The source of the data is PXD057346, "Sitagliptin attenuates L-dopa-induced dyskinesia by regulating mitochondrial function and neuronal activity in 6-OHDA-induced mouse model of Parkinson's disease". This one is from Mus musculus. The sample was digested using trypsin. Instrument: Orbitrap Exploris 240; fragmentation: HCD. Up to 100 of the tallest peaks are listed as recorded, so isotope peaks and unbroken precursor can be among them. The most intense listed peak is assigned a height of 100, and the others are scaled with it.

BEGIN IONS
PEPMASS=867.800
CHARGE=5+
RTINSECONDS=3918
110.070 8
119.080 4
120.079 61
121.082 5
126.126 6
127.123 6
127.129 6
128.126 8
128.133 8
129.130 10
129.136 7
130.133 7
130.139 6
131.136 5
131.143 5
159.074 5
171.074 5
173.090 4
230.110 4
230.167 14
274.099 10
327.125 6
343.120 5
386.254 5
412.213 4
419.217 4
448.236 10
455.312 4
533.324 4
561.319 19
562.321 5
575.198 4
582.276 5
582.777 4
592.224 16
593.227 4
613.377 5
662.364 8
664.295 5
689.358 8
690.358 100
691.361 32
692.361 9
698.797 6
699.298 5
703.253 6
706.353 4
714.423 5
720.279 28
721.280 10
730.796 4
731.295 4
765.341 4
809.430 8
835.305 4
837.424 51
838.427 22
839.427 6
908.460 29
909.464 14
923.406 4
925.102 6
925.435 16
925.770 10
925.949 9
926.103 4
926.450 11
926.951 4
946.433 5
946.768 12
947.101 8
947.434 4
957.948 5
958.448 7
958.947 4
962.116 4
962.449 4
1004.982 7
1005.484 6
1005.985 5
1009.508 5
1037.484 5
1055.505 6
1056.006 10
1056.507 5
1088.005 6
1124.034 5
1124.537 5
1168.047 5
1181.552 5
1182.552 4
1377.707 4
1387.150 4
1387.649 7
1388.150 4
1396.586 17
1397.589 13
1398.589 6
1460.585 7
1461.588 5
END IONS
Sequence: [TMT6plex]-MSLEFATGDSTQPN[Deamidated]GGLSHTGTPK[TMT6plex]PPGVQM[Oxidation]DQPC[Carbamidomethyl]C[Carbamidomethyl]R at M+1
Probability correct: 75%
Also possible: [TMT6plex]-MSLEFATGDSTQ[Deamidated]PN[Deamidated]GGLSHTGTPK[TMT6plex]PPGVQM[Oxidation]DQPC[Carbamidomethyl]C[Carbamidomethyl]R - 5%
Either deamidation, or the instrument picked a heavier isotope.
Labelled peaks for the first candidate: 110.07: H immonium, 120.08: F immonium, 121.08: F immonium isotope, 126.13: reporter, 127.12: reporter, 127.13: reporter, 128.13: reporter, 128.13: reporter, 129.13: reporter, 129.14: reporter, 130.13: reporter, 130.14: reporter, 131.14: reporter, 131.14: reporter, 159.07: internal TG, 173.09: internal AT, 230.11: internal TQ, 230.17: cleaved tag, 274.10: internal TGD, 327.13: internal PN[Deamidated]GG, 448.24: b(2), 455.31: internal PK[TMT6plex], 533.32: a(3), 561.32: b(3), 562.32: b(3) isotope, 575.20: y(4)-NH3, 592.22: y(4), 593.23: y(4) isotope, 613.38: internal GTPK[TMT6plex], 662.36: a(4), 690.36: b(4), 691.36: b(4) isotope, 692.36: b(4) 2nd isotope, 698.80: y(12)-CH4SO++, 699.30: y(12)-CH4SO++ isotope, 703.25: y(5)-NH3, 720.28: y(5), 721.28: y(5) isotope, 730.80: y(12)++, 731.30: y(12)++ isotope, 809.43: a(5), 835.31: y(6), 837.42: b(5), 838.43: b(5) isotope, 839.43: b(5) 2nd isotope, 908.46: b(6), 909.46: b(6) isotope, 925.95: y(14)-CH4SO++, 926.45: y(14)-CH4SO++ isotope, 926.95: y(14)-CH4SO++ 2nd isotope, 946.43: y(24)+++, 946.77: y(24)+++ isotope, 947.10: y(24)+++ 2nd isotope, 947.43: y(24)+++ 3rd isotope, 957.95: y(14)++, 958.45: y(14)++ isotope, 958.95: y(14)++ 2nd isotope, 1009.51: b(7), 1181.55: b(9), 1182.55: b(9) isotope, 1396.59: y(12)-CH4SO, 1397.59: y(12)-CH4SO isotope, 1398.59: y(12)-CH4SO 2nd isotope, 1460.59: y(12), 1461.59: y(12) isotope